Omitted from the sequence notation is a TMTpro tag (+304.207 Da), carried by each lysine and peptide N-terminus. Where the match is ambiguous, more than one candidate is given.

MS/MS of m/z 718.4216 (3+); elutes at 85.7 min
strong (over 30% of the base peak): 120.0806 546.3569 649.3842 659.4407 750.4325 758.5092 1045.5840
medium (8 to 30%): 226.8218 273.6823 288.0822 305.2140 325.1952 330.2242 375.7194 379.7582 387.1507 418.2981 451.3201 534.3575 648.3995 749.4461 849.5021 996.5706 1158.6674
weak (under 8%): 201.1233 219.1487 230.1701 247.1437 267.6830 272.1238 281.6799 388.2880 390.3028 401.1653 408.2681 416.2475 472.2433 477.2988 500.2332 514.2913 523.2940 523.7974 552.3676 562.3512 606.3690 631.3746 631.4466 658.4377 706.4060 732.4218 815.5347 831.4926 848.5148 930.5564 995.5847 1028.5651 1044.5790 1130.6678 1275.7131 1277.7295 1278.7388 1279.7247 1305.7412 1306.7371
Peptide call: IQLVGDDLFVTNT[-18.0106]K (0.90)
Precursor error: +1.9 ppm; Matched intensity: 64%; Bond coverage: 13 of 13; Measured neutral mass: 2152.243 Da; Order taken from the database: none
Peak labels: 120.0806 (Imm-F), 201.1233 (internal VT), 219.1487 (internal FV-CO), 247.1437 (internal FV), 267.6830 (y2++), 272.1238 (internal VGD), 288.0822 (internal GDD), 305.2140 (tag ion), 387.1507 (internal VGDD), 390.3028 (a1+), 401.1653 (internal GDDL), 416.2475 (y5-NH3++), 418.2981 (b1+), 451.3201 (y1+), 534.3575 (y2+), 546.3569 (b2+), 631.3746 (y3-NH3+), 631.4466 (a3+), 648.3995 (y3+), 659.4407 (b3+), 732.4218 (y4-NH3+), 749.4461 (y4+), 758.5092 (b4+), 815.5347 (b5+), 831.4926 (y5-NH3+), 848.5148 (y5+), 930.5564 (b6+), 995.5847 (y6+), 1028.5651 (b7-NH3+), 1045.5840 (b7+), 1130.6678 (a8+), 1158.6674 (b8+), 1305.7412 (b9+), 1306.7371 (b9+ iso1)

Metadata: Proteins were proteolysed with trypsin. Run on Orbitrap Fusion Lumos.